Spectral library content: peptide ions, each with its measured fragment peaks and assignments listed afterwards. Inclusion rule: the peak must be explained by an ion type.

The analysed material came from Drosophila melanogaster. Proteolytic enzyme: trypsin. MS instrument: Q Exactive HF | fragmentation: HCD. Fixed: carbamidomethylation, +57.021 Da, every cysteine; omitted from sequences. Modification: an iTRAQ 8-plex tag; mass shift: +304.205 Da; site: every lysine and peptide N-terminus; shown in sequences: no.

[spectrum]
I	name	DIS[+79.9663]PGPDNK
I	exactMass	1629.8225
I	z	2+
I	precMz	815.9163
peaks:
305.206; 0.208 "tag ion" / 420.232; 1.000 "b1" / 451.310; 0.339 "y1" / 533.316; 0.126 "b2" / 565.353; 0.197 "y2" / 602.336; 0.504 "b3-H3PO4" / 931.500; 0.191 "y6"
Estimated probability: 99%

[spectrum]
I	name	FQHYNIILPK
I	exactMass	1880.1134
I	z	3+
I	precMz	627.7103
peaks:
101.071; 0.091 "Q immonium" / 110.071; 1.000 "H immonium" / 136.075; 0.529 "Y immonium" / 278.113; 0.077 "internal-YN" / 305.209; 0.214 "tag ion" / 359.200; 0.267 "b3(2+)" / 440.730; 0.076 "b4(2+)" / 451.316; 0.414 "y1" /
497.753; 0.438 "b5(2+)" / 548.368; 0.517 "y2" / 554.294; 0.070 "b6(2+)" / 580.335; 0.376 "b2" / 717.391; 0.111 "b3"
Estimated probability: 99%